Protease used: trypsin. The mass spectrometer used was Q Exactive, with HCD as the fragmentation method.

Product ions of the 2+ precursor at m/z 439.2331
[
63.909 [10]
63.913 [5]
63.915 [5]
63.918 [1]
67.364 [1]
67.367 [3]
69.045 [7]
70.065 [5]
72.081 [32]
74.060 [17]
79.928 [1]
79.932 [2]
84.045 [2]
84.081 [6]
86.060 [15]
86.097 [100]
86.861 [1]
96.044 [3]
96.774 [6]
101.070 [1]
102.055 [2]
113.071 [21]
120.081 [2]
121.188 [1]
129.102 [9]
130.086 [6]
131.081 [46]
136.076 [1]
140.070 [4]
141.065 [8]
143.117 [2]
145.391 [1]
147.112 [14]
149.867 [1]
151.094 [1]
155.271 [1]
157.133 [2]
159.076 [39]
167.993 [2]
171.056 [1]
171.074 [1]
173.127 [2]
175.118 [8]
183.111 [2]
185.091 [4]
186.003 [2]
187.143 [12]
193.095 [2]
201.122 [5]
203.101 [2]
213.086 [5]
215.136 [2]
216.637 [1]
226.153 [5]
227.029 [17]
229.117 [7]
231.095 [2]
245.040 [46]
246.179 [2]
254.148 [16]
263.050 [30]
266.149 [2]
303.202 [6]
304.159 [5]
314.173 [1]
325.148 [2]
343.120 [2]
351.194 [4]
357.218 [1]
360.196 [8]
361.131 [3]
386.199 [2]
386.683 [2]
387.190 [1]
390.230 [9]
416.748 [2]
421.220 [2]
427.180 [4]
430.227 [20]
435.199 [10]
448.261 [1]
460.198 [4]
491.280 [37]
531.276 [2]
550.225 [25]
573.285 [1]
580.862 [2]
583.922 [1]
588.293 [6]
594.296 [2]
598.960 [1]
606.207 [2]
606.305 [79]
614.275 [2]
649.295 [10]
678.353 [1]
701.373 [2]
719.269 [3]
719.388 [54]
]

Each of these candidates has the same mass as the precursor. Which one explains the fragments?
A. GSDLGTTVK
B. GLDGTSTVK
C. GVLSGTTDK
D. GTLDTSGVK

(D)
Matched b and y ions: 2 for A, 2 for B, 2 for C and 10 for D.

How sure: 99%
Fragment ions:
72.081  immonium V
74.060  immonium T
84.081  immonium K-NH3
86.097  immonium L/I
129.102  y1-H2O
130.086  y1-NH3
131.081  a2
141.065  b2-H2O
147.112  y1
159.076  b2
187.143  int(TL-CO)
201.122  int(LD-CO)
215.136  int(TL)
229.117  int(LD)
246.179  y2
254.148  b3-H2O
303.202  y3
351.194  y7-H2O^2+
360.196  y7^2+
361.131  int(DTSG)
387.190  b4
390.230  y4
430.227  parent-H2O^2+
491.280  y5
588.293  y6-H2O
606.305  y6
614.275  b7-H2O
701.373  y7-H2O
719.388  y7